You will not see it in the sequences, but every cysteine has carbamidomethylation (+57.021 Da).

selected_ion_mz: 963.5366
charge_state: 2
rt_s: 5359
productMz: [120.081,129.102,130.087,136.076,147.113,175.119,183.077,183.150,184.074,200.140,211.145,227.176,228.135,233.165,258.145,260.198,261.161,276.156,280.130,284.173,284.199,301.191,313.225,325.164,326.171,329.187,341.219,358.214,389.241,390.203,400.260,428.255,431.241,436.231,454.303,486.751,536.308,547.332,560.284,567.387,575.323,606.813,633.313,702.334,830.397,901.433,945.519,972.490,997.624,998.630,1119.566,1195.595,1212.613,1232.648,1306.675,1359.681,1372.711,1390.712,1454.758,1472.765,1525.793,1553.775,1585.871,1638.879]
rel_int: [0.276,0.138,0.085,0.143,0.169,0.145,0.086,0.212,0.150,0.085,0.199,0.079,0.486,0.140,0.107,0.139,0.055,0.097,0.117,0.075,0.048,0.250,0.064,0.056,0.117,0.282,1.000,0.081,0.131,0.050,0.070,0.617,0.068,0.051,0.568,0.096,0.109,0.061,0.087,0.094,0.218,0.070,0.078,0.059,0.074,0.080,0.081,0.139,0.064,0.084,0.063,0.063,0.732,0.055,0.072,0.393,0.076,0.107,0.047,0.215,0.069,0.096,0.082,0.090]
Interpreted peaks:
175.119	y1 +R
436.231	y3 +NF
702.334	y5 +HE
830.397	y6 +Q
901.433	y7 +A
1212.613	y10 +PLT
606.813	y10++
1359.681	y11 +F
1472.765	y12 +L
228.135	b2 +[Carbamyl]-AL
341.219	b3 +L
454.303	b4 +L
567.387	b5 +L
1195.595	y10-NH3
1454.758	y12-H2O
200.140	a2
313.225	a3
183.150	internal PL-CO
211.145	internal PL
227.176	internal LL
233.165	internal LF-CO
261.161	internal LF
358.214	internal LFP
120.081	Imm-F
Rank 1: [Carbamyl]-ALLLLFPLTAQHENFR
Assignment confidence: 99%
Runners-up: none found
Modified residues: carbamylation on the N-terminus
Calculated monoisotopic mass: 1925.0523 Da
Mass error: +3.3 ppm
Intensity explained: 53%
Backbone bonds with an ion: 10 of 15
Protein match: Ubiquitin carboxyl-terminal hydrolase isozyme L1 (UCHL1, P09936)
Position in protein: 48-63
Organism: Homo sapiens

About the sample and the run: Species: Homo sapiens. Sample conditions: clinical group: histologically normal; time: fetal; material: brain; extract: basic reversed-phase peptide fractionation; method: basic reversed-phase fractionation, LTQ Orbitrap Elite; fraction: 14. For these spectra the fragmentation method was HCD.